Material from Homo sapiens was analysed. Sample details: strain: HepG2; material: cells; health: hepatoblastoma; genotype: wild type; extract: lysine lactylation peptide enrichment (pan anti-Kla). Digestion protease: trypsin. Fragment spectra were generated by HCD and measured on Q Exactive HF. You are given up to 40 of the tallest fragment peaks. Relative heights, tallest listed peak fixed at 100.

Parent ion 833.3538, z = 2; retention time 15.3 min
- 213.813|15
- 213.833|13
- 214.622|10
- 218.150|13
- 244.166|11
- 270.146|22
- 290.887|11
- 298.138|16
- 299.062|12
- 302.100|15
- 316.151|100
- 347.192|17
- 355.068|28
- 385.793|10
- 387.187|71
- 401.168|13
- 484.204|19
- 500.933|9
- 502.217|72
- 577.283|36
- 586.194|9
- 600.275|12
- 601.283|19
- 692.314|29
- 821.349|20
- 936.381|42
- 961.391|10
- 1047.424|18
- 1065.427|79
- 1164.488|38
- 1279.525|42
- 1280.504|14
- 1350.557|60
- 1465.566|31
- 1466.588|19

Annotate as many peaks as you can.
y2 at 218.150, b2-H2O at 298.138, internal DAD at 302.100, b2 at 316.151, y3 at 347.192, b3 at 387.187, internal DADV at 401.168, b4-H2O at 484.204, b4 at 502.217, y5 at 577.283, b5 at 601.283, y6 at 692.314, y7 at 821.349, y8 at 936.381, y9-H2O at 1047.424, y9 at 1065.427, y10 at 1164.488, y11 at 1279.525, y12 at 1350.557, y13 at 1465.566

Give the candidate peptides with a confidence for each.
K(+72.02)DADVEDEDTEEAK
P(correct): 0.90
Other possibilities: -

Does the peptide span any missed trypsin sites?
Zero.

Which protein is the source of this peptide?
RNA helicase aquarius (AQR, O60306), residues 762 to 775.

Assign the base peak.
The signal at m/z 316.151 is annotated b2: the first 2 residues (KD), charge 1+.

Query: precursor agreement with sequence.
Calc. m/z 833.3523, error +1.8 ppm.